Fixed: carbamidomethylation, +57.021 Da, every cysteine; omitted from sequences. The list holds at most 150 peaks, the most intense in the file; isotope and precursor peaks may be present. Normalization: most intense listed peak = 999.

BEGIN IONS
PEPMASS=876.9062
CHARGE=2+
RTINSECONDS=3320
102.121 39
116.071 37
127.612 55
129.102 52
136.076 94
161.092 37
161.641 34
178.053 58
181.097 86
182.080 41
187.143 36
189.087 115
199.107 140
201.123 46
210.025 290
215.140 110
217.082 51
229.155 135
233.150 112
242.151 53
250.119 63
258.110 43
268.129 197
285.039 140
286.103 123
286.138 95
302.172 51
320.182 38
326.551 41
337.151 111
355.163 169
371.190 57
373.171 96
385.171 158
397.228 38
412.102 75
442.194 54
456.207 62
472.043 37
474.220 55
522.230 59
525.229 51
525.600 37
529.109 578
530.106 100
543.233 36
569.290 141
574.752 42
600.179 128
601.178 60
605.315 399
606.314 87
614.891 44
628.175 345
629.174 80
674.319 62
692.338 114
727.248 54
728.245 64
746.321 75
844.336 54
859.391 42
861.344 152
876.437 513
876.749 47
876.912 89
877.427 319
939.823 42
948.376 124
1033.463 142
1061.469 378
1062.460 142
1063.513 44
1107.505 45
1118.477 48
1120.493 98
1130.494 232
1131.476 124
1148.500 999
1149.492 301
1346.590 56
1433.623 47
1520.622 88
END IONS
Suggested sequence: RMTNNEDSLSPTSSTL
Confidence in the match: 0.99
Modifications: none
Theoretical neutral mass: 1751.7996 Da
Matched intensity: 40%
Bonds covered: 8 of 15
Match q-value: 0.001
Source protein: Myocardin-related transcription factor B (MRTFB, Q9ULH7)
Residues: 534-549
Measured neutral mass: 1751.798 Da
Fragment assignments: y2 = 233.150, y3 = 320.182, y6 = 605.315, y7 = 692.338, b6 = 746.321, b7 = 861.344, b8 = 948.376, b9 = 1061.469, b10 = 1148.500, b10++ = 574.752, b12 = 1346.590, b13 = 1433.623, y2-H2O = 215.140, y3-H2O = 302.172, b3-H2O = 371.190, b7-NH3 = 844.336, b9-H2O++ = 522.230, b10-H2O = 1130.494, b10-NH3 = 1131.476, a9 = 1033.463, a10 = 1120.493, internal-SPT-H2O = 268.129, internal-SPT = 286.138, internal-SPTS = 373.171, internal-PTSST = 474.220, y6 iso1 = 606.314

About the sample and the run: The sample analysed here came from Homo sapiens. Protein cleavage by chymotrypsin. For these measurements the instrument was Q Exactive Plus and fragmentation was done by HCD.